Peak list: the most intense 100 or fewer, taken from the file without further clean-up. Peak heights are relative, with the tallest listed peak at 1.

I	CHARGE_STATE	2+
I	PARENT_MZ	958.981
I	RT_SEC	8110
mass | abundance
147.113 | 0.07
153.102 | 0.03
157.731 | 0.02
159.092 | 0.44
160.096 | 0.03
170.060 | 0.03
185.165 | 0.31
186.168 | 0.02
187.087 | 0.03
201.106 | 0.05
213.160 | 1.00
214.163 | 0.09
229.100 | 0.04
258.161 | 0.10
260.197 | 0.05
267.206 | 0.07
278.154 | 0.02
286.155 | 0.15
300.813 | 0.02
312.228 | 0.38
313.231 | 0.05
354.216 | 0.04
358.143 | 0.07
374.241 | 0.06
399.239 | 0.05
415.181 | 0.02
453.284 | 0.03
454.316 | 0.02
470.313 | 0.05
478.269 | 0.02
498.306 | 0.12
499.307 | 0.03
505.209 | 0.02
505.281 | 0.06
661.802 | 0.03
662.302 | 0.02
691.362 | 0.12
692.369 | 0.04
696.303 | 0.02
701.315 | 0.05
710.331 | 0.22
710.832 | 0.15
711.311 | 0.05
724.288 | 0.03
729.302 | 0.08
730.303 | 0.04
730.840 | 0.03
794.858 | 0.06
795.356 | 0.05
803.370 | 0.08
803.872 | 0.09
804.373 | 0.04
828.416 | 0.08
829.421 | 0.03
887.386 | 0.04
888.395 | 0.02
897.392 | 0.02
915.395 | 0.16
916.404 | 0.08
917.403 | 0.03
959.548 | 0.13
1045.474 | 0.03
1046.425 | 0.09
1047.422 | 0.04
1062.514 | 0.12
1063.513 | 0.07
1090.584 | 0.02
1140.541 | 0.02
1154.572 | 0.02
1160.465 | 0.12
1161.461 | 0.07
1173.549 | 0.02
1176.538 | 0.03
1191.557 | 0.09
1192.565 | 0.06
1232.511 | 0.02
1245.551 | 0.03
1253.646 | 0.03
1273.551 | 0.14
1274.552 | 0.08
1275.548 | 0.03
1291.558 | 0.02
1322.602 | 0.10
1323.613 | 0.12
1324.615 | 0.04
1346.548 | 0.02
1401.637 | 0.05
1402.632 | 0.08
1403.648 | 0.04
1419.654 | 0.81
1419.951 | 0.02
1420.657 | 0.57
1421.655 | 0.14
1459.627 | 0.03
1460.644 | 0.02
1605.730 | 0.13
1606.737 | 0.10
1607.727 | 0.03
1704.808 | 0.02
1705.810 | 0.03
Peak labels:
147.113 → y1
159.092 → Imm-W
160.096 → Imm-W iso1
185.165 → a2
186.168 → a2 iso1
201.106 → PM-CO internal
213.160 → b2
214.163 → b2 iso1
229.100 → PM internal
258.161 → VW-CO internal
260.197 → y2
286.155 → VW internal
312.228 → b3
313.231 → b3 iso1
358.143 → PME internal
374.241 → y3
399.239 → LVW internal
415.181 → WPM internal
470.313 → a4
498.306 → b4
499.307 → b4 iso1
505.209 → PMEF internal
505.281 → y4
661.802 → y10++
662.302 → y10++ iso1
691.362 → y5
692.369 → y5 iso1
710.331 → y11++
710.832 → y11++ iso1
729.302 → PMEFSH internal
730.303 → PMEFSH internal iso1
794.858 → y12-NH3++
795.356 → y12-NH3++ iso1
803.370 → y12++
803.872 → y12++ iso1
804.373 → y12++ iso2
828.416 → y6
829.421 → y6 iso1
1062.514 → y8
1063.513 → y8 iso1
1173.549 → y9-H2O
1191.557 → y9
1192.565 → y9 iso1
1322.602 → y10
1323.613 → y10 iso1
1324.615 → y10 iso2
1401.637 → y11-H2O
1402.632 → y11-NH3
1419.654 → y11
1420.657 → y11 iso1
1421.655 → y11 iso2
1605.730 → y12
1606.737 → y12 iso1
1607.727 → y12 iso2
1704.808 → y13
1705.810 → y13 iso1
Best hit: VLVWPMEFSHWMNIK
Match probability: 0.99
Chemical formula: C92H133N21O20S2; Bond coverage: 12 of 14; Order not fixed by the main ion series: V1-L2, F8-S9

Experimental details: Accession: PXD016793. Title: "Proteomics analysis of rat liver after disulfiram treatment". organism=Rattus norvegicus. Conditions of this sample: strain: Sprague-Dawley; material: liver; treatment: none (standard diet alone); dose: 0 mg/kg body weight; medium: standard diet; time: 12 weeks. Cleavage enzyme: trypsin. Run on Q Exactive, fragmented with HCD.